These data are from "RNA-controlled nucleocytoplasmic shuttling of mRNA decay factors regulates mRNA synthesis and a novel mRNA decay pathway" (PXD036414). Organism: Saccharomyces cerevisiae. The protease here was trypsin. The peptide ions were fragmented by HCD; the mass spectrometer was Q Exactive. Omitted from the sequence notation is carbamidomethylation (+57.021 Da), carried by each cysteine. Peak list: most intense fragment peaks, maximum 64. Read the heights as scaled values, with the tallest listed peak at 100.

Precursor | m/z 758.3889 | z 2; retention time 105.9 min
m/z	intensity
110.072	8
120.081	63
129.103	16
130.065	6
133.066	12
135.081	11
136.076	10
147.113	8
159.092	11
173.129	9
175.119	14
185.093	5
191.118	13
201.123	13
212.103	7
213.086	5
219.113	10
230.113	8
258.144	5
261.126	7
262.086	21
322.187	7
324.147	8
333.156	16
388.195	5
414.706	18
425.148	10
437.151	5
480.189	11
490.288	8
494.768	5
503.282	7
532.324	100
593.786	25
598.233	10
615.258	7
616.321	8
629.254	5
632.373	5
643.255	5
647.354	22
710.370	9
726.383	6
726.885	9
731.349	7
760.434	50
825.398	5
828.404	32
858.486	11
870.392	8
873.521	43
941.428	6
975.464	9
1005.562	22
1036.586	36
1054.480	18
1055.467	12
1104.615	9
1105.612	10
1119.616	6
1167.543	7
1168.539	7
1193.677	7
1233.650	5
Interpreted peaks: 175.119: y1 +R | 322.187: y2 +F | 532.324: y4 +PI | 647.354: y5 +D | 760.434: y6 +L | 873.521: y7 +I | 219.113: b2 +AF | 333.156: b3 +N | 643.255: b5 +M[Dioxidation]F | 191.118: a2 | 615.258: a5 | 425.148: internal FNM[Dioxidation] | 120.081: immonium F
First choice: AFNM[Dioxidation]FILDPIFR (confidence 0.90)
Modified residues: dioxidation on M4
Explained intensity: 41%
Cleavages seen: 8 of 11
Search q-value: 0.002
From protein: Elongation factor 2 (EFT1, P32324)
Position in protein: 272-283
Organism: Saccharomyces cerevisiae
Order not shown by the fragments: A1-F2, M4-F5, P9-I10